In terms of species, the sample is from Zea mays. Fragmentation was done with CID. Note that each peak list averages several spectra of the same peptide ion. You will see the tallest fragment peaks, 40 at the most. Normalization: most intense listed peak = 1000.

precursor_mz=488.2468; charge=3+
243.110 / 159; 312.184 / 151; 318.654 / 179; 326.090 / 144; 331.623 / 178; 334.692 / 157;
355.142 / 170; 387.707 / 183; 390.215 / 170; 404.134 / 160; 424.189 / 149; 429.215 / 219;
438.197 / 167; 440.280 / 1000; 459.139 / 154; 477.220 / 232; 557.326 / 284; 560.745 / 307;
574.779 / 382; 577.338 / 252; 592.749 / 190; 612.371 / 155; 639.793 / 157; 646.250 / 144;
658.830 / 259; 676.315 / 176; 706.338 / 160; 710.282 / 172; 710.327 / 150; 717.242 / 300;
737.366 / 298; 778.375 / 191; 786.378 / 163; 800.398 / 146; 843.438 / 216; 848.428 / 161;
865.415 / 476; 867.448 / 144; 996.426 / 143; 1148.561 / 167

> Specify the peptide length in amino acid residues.
A total of 12 residues.

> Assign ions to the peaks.
440.28 -> y(4); 577.34 -> y(5); 737.37 -> y(6); 865.42 -> y(7); 1148.56 -> y(9); 574.78 -> y(9) 2+; 560.75 -> b(9) 2+

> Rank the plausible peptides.
KGEPWQC(cam)HPPVK
Conf.: 99%

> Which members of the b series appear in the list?
b9.

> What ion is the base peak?
m/z 440.280: y(4), the last 4 residues (PPVK), charge 1+.